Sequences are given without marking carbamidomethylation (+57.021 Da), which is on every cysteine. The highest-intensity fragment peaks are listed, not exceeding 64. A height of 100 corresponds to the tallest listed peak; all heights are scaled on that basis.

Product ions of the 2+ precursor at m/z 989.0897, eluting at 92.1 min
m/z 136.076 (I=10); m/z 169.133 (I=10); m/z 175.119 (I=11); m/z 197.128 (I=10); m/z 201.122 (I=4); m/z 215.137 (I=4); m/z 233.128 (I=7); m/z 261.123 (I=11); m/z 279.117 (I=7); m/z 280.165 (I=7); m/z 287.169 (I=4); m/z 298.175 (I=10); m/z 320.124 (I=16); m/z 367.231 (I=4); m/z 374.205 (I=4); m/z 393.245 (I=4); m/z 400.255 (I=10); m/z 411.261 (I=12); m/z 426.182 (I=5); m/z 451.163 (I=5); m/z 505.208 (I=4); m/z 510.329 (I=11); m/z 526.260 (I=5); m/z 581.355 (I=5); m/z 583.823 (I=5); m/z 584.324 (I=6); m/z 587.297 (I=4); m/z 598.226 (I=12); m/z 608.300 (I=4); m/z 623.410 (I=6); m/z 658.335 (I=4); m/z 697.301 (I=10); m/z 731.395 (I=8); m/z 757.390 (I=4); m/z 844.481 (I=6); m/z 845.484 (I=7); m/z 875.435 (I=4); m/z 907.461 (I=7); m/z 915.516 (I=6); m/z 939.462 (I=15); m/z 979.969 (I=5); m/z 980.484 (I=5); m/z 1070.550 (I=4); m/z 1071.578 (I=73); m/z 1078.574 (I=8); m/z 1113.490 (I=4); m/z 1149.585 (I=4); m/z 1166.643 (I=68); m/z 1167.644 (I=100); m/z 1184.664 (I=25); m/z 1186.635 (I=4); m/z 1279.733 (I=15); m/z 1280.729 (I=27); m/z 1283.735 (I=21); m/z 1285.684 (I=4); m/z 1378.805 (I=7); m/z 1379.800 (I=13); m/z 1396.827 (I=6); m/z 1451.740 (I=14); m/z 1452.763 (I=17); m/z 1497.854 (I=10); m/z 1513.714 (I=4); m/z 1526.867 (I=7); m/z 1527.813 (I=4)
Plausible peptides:
1) LGIPVTIVLPEGTSVQVVR - high
Molecular formula: C90H157N23O26
Precursor mass error: -1.1 ppm
Backbone bonds with an ion: 7 of 18
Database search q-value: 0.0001
Protein: Serine dehydratase-like (Sdsl, Q8R238)
Position in protein: 86-104
Organism: Mus musculus
Residues whose order the peaks leave open: L1-V5, P10-E11, G12-V18
Labelled peaks: PV-28 internal (169.133); y1 (175.119); PV internal (197.128); VT internal (201.122); TI internal (215.137); PVT-18 internal (280.165); PVT internal (298.175); GIPV internal (367.231); IPVT internal (411.261); PVTIV internal (510.329); y11-18^2 (583.823); y11-17^2 (584.324); PVTIVL internal (623.410); y8 (845.484); y10 (1071.578); y11-18 (1166.643); y11-17 (1167.644); y11 (1184.664); y12 (1283.735); y13-18 (1378.805); y13-17 (1379.800); y13 (1396.827); y14 (1497.854)
Probably co-isolated: GDFMFVIPALQVAHFQR, 2+, precursor 988.51. Ions: b3 (320.124); b4 (451.163); b6 (697.301); y11 (1279.733)

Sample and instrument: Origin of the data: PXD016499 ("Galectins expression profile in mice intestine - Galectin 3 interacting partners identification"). The sample comes from Mus musculus. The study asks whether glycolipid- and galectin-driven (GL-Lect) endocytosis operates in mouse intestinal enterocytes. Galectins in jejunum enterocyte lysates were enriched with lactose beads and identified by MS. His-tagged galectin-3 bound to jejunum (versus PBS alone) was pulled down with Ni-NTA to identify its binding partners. Protein cleavage by trypsin. The method of fragmentation was HCD.